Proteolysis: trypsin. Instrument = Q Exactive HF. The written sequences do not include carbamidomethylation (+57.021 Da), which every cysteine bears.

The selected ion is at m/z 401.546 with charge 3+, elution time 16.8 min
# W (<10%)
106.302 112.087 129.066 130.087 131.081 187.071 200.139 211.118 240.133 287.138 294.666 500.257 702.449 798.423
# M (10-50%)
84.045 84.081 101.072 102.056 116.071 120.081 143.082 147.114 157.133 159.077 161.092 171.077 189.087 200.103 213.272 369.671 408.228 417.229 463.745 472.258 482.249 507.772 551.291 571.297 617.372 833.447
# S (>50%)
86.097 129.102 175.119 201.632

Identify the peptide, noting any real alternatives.
TSAQNIADARR, 0.99

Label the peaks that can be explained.
m/z 175.12: y1 +R
m/z 201.63: y3++ +AR
m/z 294.67: y5++ +AD
m/z 408.23: y7++ +NI
m/z 472.26: y8++ +Q
m/z 507.77: y9++ +A
m/z 551.29: y10++ +S
m/z 189.09: b2 +TS
m/z 500.26: y4-NH3
m/z 571.30: y5-NH3
m/z 798.42: y7-NH3
m/z 463.75: y8-NH3++
m/z 171.08: b2-H2O
m/z 161.09: a2
m/z 131.08: internal SA-CO
m/z 159.08: internal SA
m/z 187.07: internal AD
m/z 200.10: internal AQ
m/z 84.05: imm Q-NH3
m/z 86.10: imm L/I
m/z 101.07: imm Q
m/z 112.09: imm R-NH3

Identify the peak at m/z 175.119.
The ion y1 accounts for m/z 175.119: the last residue (R), charge 1+.

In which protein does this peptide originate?
dihydropyrimidinase (DPMN_006551, A0A9D4MVN4), residues 249 to 259.

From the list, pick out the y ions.
y1, y3, y5, y7, y8, y9 and y10.